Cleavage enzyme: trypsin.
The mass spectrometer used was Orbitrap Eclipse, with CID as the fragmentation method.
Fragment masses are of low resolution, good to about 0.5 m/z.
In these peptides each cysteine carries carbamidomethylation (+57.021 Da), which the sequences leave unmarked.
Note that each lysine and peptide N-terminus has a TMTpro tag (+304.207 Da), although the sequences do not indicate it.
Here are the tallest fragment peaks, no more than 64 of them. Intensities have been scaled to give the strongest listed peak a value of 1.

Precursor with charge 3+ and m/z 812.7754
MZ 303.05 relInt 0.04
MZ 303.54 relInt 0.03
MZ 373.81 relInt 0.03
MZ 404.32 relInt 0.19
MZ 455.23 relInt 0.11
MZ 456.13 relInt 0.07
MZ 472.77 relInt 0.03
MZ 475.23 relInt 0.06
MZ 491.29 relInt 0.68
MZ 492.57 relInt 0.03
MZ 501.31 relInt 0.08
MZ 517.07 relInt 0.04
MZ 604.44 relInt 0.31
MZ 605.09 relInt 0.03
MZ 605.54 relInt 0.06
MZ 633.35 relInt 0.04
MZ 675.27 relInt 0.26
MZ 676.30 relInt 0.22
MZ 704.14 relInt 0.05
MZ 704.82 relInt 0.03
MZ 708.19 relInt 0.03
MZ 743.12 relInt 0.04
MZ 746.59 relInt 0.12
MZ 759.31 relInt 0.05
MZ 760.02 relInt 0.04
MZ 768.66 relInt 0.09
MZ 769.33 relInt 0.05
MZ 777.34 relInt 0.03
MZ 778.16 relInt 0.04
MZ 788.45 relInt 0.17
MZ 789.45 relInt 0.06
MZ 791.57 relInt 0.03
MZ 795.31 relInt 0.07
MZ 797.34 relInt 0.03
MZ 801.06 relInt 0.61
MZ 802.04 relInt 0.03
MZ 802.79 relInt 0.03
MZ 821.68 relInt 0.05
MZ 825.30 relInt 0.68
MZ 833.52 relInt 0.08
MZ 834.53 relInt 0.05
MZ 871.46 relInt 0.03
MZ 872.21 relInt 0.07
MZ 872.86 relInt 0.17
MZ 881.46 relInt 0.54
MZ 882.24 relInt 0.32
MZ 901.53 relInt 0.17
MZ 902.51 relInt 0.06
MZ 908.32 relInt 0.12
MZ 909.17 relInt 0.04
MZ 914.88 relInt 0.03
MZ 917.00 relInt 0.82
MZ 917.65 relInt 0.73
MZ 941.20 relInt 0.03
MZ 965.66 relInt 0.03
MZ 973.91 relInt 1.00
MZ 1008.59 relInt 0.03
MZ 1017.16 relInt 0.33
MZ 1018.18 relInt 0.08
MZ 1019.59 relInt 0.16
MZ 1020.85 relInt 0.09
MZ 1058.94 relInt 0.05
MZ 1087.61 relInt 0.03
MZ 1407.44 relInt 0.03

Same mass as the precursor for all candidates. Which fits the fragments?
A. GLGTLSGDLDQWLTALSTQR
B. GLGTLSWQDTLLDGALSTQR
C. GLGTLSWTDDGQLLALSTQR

It's C: GLGTLSWTDDGQLLALSTQR. A count of matched b and y ions gives 11 for A, 12 for B and 14 for C.

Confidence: secure
Marked peaks: 404.32 = y3 | 475.23 = b2 | 491.29 = y4 | 604.44 = y5 | 633.35 = b4 | 675.27 = y6 | 746.59 = b5 | 768.66 = b12++ | 788.45 = y7 | 789.45 = y7 iso1 | 825.30 = b13++ | 833.52 = b6 | 834.53 = b6 iso1 | 872.86 = b14-H2O++ or b14-NH3++ | 881.46 = b14++ | 901.53 = y8 | 908.32 = b15-H2O++ | 917.00 = b15++ | 973.91 = b16++ | 1017.16 = b17++ | 1019.59 = b7